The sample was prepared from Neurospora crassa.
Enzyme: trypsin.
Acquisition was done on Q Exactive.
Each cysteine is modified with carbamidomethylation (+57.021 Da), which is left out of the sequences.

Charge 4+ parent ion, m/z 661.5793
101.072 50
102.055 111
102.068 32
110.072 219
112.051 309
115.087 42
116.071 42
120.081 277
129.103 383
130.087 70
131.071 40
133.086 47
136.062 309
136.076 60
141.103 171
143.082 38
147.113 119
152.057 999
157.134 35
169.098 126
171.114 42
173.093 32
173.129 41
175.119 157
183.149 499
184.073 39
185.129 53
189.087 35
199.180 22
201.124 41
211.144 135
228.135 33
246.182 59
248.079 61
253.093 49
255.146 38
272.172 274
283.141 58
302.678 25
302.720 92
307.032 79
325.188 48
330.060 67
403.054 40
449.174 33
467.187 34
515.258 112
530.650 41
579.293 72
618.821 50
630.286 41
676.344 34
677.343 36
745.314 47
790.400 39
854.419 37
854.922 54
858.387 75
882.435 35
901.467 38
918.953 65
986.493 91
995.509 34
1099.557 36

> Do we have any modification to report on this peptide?
No modification to report.

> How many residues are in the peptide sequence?
Peptide length = 24 residues.

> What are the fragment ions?
102.055 imm. E; 110.072 imm. H; 175.119 y1+; 183.149 a2+; 211.144 b2+; 255.146 y2-NH3+; 272.172 y2+; 283.141 int PAN; 515.258 y4+; 618.821 y10++; 630.286 y5+; 745.314 y6+; 854.419 y14++; 854.922 y14++ isotope; 858.387 y7+; 986.493 y8+

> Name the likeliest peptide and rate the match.
  PIPANGGSIEENLDHLKLDDNEPR - confident

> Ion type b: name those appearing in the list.
b2.

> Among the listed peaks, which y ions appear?
y1, y2, y4, y5, y6, y7, y8, y10 and y14.

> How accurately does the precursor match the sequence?
Calculated m/z 661.5807 implies an error of -2.1 ppm.

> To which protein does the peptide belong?
KH domain RNA-binding protein (NCU06251, U9W326), residues 7 to 30.